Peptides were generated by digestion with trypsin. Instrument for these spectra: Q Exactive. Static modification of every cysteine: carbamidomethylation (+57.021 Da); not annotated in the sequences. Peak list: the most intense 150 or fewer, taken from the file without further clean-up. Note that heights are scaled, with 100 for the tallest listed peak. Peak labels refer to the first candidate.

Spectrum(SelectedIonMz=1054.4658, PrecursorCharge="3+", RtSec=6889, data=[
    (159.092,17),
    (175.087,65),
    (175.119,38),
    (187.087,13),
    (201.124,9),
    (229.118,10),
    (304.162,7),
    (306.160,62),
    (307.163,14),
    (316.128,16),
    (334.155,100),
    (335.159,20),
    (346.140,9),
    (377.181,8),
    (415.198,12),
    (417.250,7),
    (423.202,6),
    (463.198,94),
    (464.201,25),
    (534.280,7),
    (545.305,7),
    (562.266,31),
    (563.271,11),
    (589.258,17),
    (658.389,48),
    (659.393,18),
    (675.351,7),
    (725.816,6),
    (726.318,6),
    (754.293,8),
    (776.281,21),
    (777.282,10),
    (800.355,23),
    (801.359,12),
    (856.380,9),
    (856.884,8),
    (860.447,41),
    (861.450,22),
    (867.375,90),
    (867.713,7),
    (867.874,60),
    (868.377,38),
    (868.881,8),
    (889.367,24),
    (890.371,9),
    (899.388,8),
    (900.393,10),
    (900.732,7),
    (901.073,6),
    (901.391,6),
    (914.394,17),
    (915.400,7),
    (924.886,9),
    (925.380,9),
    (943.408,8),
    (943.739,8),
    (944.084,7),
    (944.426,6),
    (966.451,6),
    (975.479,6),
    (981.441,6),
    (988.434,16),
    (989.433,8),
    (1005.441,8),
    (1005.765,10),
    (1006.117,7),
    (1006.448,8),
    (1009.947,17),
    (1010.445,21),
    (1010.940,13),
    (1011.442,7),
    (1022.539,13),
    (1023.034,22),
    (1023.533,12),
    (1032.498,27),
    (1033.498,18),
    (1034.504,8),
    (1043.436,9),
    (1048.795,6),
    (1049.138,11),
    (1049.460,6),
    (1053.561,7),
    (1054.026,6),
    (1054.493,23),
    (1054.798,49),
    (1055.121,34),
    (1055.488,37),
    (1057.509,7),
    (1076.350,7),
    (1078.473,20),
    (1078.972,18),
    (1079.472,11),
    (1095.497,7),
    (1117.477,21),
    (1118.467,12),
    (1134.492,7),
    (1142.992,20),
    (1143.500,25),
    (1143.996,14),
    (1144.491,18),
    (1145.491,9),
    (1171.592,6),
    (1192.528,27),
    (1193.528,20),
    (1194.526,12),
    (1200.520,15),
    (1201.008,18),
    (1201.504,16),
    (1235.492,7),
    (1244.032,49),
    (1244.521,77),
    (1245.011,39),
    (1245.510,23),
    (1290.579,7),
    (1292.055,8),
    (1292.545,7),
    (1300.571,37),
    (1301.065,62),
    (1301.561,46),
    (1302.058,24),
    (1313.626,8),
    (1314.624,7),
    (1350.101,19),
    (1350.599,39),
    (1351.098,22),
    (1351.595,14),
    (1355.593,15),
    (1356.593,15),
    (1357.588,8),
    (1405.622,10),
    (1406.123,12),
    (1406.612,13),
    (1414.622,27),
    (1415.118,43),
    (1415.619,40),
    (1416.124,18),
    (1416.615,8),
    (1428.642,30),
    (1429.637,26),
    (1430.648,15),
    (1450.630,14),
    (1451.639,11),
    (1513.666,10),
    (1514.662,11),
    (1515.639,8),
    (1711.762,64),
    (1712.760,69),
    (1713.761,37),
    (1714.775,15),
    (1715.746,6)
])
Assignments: 175.119 y1 +R, 304.162 y2 +E, 417.250 y3 +L, 545.305 y4 +Q, 658.389 y5 +L, 860.447 y7 +SD, 975.479 y8 +D, 1032.498 y9 +G, 1192.528 y10 +C, 1355.593 y11 +Y, 1513.666 y13 +GT, 1711.762 y15 +PT, 856.380 y15++, 924.886 y16++ +D(+21.98), 981.441 y17++ +I, 1009.947 y18++ +G, 1078.473 y19++ +H, 1142.992 y20++ +E, 1244.032 y22++ +SD, 1300.571 y23++ +I, 1350.101 y24++ +V, 1414.622 y25++ +E, 1005.441 y26+++ +W, 334.155 b2 +FW, 463.198 b3 +E, 562.266 b4 +V, 675.351 b5 +I, 1313.626 b11, 1450.630 b12 +D(+21.98), 725.816 b12++, 1292.055 y23-NH3++, 1405.622 y25-H2O++, 988.434 b8-H2O, 306.160 a2, 201.124 int(IS), 229.118 int(EV), 316.128 int(WE), 415.198 int(WEV), 159.092 Imm-W, 307.163 a2 iso1, 335.159 b2 iso1, 464.201 b3 iso1, 563.271 b4 iso1, 659.393 y5 iso1, 726.318 b12++ iso1, 856.884 y15++ iso1, 861.450 y7 iso1, 925.380 y16++ iso1, 989.433 b8-H2O iso1, 1010.445 y18++ iso1, 1010.940 y18++ iso2, 1011.442 y18++ iso3, 1033.498 y9 iso1, 1034.504 y9 iso2, 1078.972 y19++ iso1, 1079.472 y19++ iso2, 1143.500 y20++ iso1, 1143.996 y20++ iso2, 1144.491 y20++ iso3, 1193.528 y10 iso1, 1194.526 y10 iso2, 1292.545 y23-NH3++ iso1, 1301.065 y23++ iso1, 1301.561 y23++ iso2, 1302.058 y23++ iso3, 1314.624 b11 iso1, 1350.599 y24++ iso1, 1351.098 y24++ iso2, 1351.595 y24++ iso3, 1356.593 y11 iso1, 1357.588 y11 iso2, 1406.123 y25-H2O++ iso1, 1415.118 y25++ iso1, 1415.619 y25++ iso2, 1416.124 y25++ iso3, 1451.639 b12 iso1, 1514.662 y13 iso1, 1712.760 y15 iso1, 1713.761 y15 iso2, 1714.775 y15 iso3
Assignment: FWEVISDEHGIDPTGTYCGDSDLQLER with a sodium ion in place of a proton (+21.982 Da); the site is not settled
Certainty: highly likely, 90%
Protein: Tubulin beta chain (A1YZ12); Position in protein: 5-31; Observed mass: 3160.376 Da